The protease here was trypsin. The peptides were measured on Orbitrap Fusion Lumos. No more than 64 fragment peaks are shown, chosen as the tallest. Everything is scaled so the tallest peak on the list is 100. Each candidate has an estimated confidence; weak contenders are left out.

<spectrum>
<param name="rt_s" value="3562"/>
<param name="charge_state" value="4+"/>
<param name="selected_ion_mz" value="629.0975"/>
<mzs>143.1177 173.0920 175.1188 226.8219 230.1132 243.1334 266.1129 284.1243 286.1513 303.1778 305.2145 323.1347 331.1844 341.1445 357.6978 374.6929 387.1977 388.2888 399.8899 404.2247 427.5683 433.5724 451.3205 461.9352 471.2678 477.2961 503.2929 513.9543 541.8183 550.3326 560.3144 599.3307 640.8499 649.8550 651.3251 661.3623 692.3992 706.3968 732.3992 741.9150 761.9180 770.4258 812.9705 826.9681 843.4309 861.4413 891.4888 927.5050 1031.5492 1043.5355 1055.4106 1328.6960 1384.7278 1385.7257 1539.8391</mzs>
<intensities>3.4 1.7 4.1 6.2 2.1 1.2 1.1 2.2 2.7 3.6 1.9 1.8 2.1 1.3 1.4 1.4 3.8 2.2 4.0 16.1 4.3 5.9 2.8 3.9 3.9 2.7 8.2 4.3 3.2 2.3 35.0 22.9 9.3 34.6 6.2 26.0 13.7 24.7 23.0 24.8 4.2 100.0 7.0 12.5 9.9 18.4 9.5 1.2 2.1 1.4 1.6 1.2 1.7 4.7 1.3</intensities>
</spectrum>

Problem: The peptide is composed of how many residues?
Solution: 20 residues.

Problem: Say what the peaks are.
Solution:
175.1188	y1
303.1778	y2
404.2247	y3
503.2929	y4
560.3144	y5
661.3623	y6
331.1844	y6^2+
732.3992	y7
861.4413	y8
1031.5492	y10
477.2961	b5^2+
541.8183	b6^2+
599.3307	b7^2+
399.8899	b7^3+
649.8550	b8^2+
433.5724	b8^3+
706.3968	b9^2+
471.2678	b9^3+
741.9150	b10^2+
1539.8391	b11
770.4258	b11^2+
513.9543	b11^3+
826.9681	b12^2+
891.4888	b13^2+
286.1513	y2-NH3
387.1977	y3-NH3
357.6978	y7-H2O^2+
843.4309	y8-H2O
640.8499	b8-H2O^2+
761.9180	b11-NH3^2+
173.0920	AT internal
230.1132	TQ internal
243.1334	IE internal
305.2145	tag ion

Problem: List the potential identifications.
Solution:
1) [TMTpro]-IIREHEDTLAGIEATGVTQR, probability 99%

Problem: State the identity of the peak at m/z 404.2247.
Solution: m/z 404.2247, ion y3, the last 3 residues (TQR), charge 1+.

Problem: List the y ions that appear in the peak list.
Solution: y1, y2, y3, y4, y5, y6, y7, y8 and y10.

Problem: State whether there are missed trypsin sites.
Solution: 1 left uncut: after R3.

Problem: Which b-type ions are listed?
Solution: b5, b6, b7, b8, b9, b10, b11, b12 and b13.